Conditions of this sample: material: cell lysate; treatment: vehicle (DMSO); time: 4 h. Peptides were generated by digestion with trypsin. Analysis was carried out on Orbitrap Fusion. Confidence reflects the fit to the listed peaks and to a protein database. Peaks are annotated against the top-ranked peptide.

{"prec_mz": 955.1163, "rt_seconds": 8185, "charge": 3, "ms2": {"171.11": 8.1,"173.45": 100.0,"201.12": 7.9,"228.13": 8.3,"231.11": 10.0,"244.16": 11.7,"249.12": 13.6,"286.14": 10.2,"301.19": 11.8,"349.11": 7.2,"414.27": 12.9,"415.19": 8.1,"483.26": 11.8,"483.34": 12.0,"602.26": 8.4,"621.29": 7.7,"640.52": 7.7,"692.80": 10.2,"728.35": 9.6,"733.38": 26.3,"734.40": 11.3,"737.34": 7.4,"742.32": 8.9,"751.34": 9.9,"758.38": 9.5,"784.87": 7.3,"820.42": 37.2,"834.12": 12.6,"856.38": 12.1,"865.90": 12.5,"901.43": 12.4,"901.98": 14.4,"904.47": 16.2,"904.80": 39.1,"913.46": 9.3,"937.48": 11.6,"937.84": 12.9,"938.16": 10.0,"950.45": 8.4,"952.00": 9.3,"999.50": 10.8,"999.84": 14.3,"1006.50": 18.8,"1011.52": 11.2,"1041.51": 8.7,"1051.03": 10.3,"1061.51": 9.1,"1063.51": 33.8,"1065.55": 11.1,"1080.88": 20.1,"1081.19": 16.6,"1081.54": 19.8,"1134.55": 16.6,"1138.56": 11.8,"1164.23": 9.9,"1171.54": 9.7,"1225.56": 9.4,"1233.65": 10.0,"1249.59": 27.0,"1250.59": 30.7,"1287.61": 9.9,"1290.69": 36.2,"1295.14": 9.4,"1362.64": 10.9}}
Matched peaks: 244.16 = y2, 301.19 = y3, 414.27 = y4, 733.38 = y7, 820.42 = y8, 1006.50 = y9, 1063.51 = y10, 1134.55 = y11, 1249.59 = y12, 952.00 = y18^2, 1250.59 = y23^2, 1287.61 = b11, 751.34 = b13^2, 1225.56 = b22^2, 1011.52 = y19-18^2, 692.80 = b12-18^2, 856.38 = b15-18^2, 249.12 = a2, 286.14 = internal-DIG
Shortlist:
#1 EFSN(deam)DTEHKVVDVIDAGWSGFDIGPK [fairly high]
Modifications: deamidation on N4 | Chemical formula: C128H187N31O44 | Theoretical neutral mass: 2862.3348 Da | Precursor error: -2.7 ppm | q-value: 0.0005 | Order not fixed by the main ion series: E1-S3, N4-H8, K9-V11, D12-V13, G20-D22, P25-K26